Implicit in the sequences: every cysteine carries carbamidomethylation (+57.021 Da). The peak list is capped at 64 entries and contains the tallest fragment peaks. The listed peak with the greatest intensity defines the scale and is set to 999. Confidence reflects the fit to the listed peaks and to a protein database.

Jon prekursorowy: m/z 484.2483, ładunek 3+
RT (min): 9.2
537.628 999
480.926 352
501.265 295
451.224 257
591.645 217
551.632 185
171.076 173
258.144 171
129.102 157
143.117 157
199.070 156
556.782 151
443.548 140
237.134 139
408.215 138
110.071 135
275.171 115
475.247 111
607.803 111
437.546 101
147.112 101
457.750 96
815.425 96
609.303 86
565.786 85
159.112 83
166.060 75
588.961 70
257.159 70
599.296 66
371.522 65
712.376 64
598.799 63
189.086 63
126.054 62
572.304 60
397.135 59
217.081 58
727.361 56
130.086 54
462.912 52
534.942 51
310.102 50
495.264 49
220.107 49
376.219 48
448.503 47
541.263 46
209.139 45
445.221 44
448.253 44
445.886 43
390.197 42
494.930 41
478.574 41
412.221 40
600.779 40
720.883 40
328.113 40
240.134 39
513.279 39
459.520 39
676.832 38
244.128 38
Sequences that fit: {"VHEALHNHHTQK": 0.99}
Mods: none; Error: +0.4 ppm; Backbone bonds with an ion: 6 of 11; Termini: one end was not made by the enzyme; Residues the ladder does not order: V1-H2, E3-L5, H6-H8
Assignments: 110.071 is immonium H, 129.102 is y1-H2O, 130.086 is y1-NH3, 147.112 is y1, 209.139 is a2, 237.134 is b2, 257.159 is y2-H2O, 258.144 is y2-NH3, 275.171 is y2, 376.219 is y3, 451.224 is y7^2+, 478.574 is prec-NH3^3+, 495.264 is y4-H2O, 513.279 is y4, 598.799 is y10-H2O^2+, 599.296 is y10-NH3^2+, 607.803 is y10^2+

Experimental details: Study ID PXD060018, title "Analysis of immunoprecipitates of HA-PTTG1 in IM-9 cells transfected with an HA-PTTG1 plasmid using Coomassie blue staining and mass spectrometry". Sample source (organism): Homo sapiens. Recorded for this sample: strain: IM-9; material: cells; genotype: overexpression of HA-PTTG1; treatment: anti-HA immunoprecipitation (bait HA-PTTG1); extract: anti-HA agarose immunoprecipitate, SDS-PAGE gel bands. Peptides were produced with trypsin as the protease. These are HCD spectra acquired on LTQ Orbitrap.